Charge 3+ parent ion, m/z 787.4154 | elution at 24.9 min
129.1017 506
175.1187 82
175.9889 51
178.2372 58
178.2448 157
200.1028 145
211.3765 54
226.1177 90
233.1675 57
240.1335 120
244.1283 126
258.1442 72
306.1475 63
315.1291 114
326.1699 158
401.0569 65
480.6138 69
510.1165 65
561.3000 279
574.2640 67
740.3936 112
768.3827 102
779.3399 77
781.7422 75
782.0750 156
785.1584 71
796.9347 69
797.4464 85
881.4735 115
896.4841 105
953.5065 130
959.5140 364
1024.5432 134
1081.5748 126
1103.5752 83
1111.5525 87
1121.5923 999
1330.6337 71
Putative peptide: AQDKPEVITEKPAGTETVYKR - 0.99
Monoisotopic mass: 2359.2383 Da
Precursor mass error: -5.9 ppm
Cleavages seen: 11 of 20
Neutral mass: 2359.224 Da
Residues whose order the peaks leave open: A1-Q2, P5-V7, T9-E10, T15-K20
Matched peaks:
129.1017 506 none
175.1187 82 y(1)
175.9889 51 none
178.2372 58 none
178.2448 157 none
200.1028 145 b(2)
211.3765 54 none
226.1177 90 int(PAG)
233.1675 57 none
240.1335 120 int(EK-H2O)
244.1283 126 int(DK)
258.1442 72 int(EK)
306.1475 63 none
315.1291 114 b(3)
326.1699 158 int(PEV)
401.0569 65 none
480.6138 69 none
510.1165 65 none
561.3000 279 y(10)++
574.2640 67 none
740.3936 112 y(13)++
768.3827 102 b(7)
779.3399 77 none
781.7422 75 prec-NH3+++
782.0750 156 prec-NH3+++ isotope
785.1584 71 none
796.9347 69 y(14)++
797.4464 85 none
881.4735 115 b(8)
896.4841 105 y(7)
953.5065 130 y(8)
959.5140 364 y(17)++
1024.5432 134 y(9)
1081.5748 126 none
1103.5752 83 y(10)-H2O
1111.5525 87 b(10)
1121.5923 999 y(10)
1330.6337 71 none

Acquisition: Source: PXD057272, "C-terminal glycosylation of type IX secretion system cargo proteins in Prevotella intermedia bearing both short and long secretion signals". Organism of origin: Prevotella intermedia ATCC 25611 = DSM 20706. Sample conditions: strain: ATCC 25611; medium: brain-heart infusion and tryptic soy broth with hemin, vitamin K and cysteine; time: 24 h growth. The sample was digested using trypsin. Instrument: Orbitrap Fusion Lumos; fragmentation: HCD.